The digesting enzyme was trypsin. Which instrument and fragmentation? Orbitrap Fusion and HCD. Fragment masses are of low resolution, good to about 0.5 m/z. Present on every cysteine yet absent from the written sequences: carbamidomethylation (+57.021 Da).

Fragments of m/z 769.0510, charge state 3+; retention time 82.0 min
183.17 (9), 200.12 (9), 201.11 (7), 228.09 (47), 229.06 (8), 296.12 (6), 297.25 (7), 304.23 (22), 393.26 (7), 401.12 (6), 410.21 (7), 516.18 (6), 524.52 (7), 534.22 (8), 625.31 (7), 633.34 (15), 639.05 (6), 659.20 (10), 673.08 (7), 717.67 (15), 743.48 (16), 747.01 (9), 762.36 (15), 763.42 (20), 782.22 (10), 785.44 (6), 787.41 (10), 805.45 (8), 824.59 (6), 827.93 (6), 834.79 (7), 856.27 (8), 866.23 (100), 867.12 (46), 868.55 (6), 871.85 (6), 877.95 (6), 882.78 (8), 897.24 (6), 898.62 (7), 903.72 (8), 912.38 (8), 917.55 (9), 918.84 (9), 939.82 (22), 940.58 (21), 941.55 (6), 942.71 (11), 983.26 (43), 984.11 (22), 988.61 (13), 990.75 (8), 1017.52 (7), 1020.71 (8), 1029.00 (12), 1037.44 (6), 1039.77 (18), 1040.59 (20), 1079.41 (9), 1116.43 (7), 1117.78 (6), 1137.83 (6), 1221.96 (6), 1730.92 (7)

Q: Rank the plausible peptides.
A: LNISFPATGCQKLIEVDDER
P(correct): 99%

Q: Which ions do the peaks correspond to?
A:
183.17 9 none
200.12 9 a2
201.11 7 none
228.09 47 b2
229.06 8 none
296.12 6 none
297.25 7 none
304.23 22 y2
393.26 7 none
401.12 6 none
410.21 7 none
516.18 6 none
524.52 7 none
534.22 8 y4
625.31 7 none
633.34 15 y5
639.05 6 none
659.20 10 b12++
673.08 7 none
717.67 15 none
743.48 16 b7
747.01 9 none
762.36 15 y6
763.42 20 none
782.22 10 y13++
785.44 6 none
787.41 10 none
805.45 8 none
824.59 6 none
827.93 6 b15-H2O++
834.79 7 none
856.27 8 none
866.23 100 y15++
867.12 46 none
868.55 6 none
871.85 6 none
877.95 6 none
882.78 8 none
897.24 6 none
898.62 7 none
903.72 8 none
912.38 8 none
917.55 9 none
918.84 9 none
939.82 22 y16++
940.58 21 none
941.55 6 none
942.71 11 none
983.26 43 y17++
984.11 22 none
988.61 13 y8
990.75 8 none
1017.52 7 none
1020.71 8 none
1029.00 12 none
1037.44 6 none
1039.77 18 y18++
1040.59 20 none
1079.41 9 none
1116.43 7 none
1117.78 6 none
1137.83 6 none
1221.96 6 none
1730.92 7 y15

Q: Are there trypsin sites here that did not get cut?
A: 1, namely after K12.